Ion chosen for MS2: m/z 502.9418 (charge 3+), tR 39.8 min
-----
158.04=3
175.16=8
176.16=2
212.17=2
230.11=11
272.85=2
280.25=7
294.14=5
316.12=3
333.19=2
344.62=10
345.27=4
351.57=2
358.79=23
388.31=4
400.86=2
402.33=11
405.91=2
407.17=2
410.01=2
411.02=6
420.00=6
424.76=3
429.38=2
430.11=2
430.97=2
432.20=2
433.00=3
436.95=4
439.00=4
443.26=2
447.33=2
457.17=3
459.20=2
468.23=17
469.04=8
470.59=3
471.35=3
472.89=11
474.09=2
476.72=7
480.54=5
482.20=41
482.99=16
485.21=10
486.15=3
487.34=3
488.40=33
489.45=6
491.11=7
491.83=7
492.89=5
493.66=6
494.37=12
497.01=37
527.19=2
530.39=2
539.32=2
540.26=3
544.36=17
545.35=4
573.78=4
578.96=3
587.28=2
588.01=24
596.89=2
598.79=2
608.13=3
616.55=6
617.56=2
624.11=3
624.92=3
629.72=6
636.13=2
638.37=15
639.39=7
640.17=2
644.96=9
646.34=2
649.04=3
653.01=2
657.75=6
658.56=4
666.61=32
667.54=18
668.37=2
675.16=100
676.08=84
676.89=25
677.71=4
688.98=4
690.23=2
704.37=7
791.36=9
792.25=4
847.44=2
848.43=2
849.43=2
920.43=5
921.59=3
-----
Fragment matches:
- y1, 175.16
- y3, 333.19
- b2^2+, 358.79
- b3^2+, 402.33
- y4, 447.33
- b4^2+, 482.20
- prec-H2O^3+, 497.01
- y5, 544.36
- y5 isotope, 545.35
- b6^2+, 588.01
- b7^2+, 638.37
- b8^2+, 666.61
- y6, 704.37
- y7, 791.36
- y7 isotope, 792.25
- y8, 920.43
- y8 isotope, 921.59
Candidate peptides:
1. [+229.1629]-K[+229.1629]ESC[+57.0215]PNTGR - 0.99
Elemental formula: C56[13C]8H109N17[15N]2O20S
Calculated monoisotopic mass: 1505.8026 Da
Precursor mass error: +0.6 ppm
Bond coverage: 8 of 8
Measured neutral mass: 1505.804 Da

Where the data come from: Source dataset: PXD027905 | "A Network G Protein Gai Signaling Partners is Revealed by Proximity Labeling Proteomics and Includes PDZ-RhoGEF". Organism: Homo sapiens. Protease used: trypsin. Spectra from Orbitrap Fusion, fragmentation method CID. Fragment masses are of low resolution, good to about 0.5 m/z.